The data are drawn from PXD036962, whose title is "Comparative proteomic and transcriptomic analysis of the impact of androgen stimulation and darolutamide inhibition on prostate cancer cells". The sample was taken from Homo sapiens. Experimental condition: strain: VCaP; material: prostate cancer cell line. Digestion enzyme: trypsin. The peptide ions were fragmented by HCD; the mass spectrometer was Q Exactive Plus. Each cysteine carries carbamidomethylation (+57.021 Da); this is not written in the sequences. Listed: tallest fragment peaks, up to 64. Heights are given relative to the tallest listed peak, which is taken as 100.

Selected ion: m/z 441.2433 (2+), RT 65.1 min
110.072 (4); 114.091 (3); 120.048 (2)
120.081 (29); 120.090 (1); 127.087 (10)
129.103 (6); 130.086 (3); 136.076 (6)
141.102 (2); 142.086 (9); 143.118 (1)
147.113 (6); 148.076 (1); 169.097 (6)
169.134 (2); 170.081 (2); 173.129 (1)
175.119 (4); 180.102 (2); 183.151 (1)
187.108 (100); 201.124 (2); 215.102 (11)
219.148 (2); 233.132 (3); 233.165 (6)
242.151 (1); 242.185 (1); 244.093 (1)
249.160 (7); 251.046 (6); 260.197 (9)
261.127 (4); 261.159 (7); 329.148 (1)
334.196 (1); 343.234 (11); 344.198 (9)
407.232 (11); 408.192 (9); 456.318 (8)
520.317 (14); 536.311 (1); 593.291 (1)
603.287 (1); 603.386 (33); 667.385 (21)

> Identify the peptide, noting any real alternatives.
DVFLM[+15.9949]LK (0.99)

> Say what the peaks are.
y1 +K = 147.113, y2 +L = 260.197, y3 +M[+15.9949] = 407.232, y4 +L = 520.317, y5 +F = 667.385, y5²⁺ = 334.196, b2 +DV = 215.102, y1-H2O = 129.103, y1-NH3 = 130.086, y2-H2O = 242.185, y3-CH4SO = 343.234, y4-CH4SO = 456.318, y5-CH4SO = 603.386, a2 = 187.108, int(LM[+15.9949]-CO) = 233.132, int(FL-CO) = 233.165, int(LM[+15.9949]) = 261.127, int(FL) = 261.159, int(FLM[+15.9949]) = 408.192, imm F = 120.081

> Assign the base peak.
The ion at m/z 187.108 is a2, corresponding to the first 2 residues (DV), charge 1+, minus CO.

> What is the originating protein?
Kinesin-like protein KIF2A (KIF2A, O00139), residues 345 to 351.

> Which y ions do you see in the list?
y1, y2, y3, y4 and y5.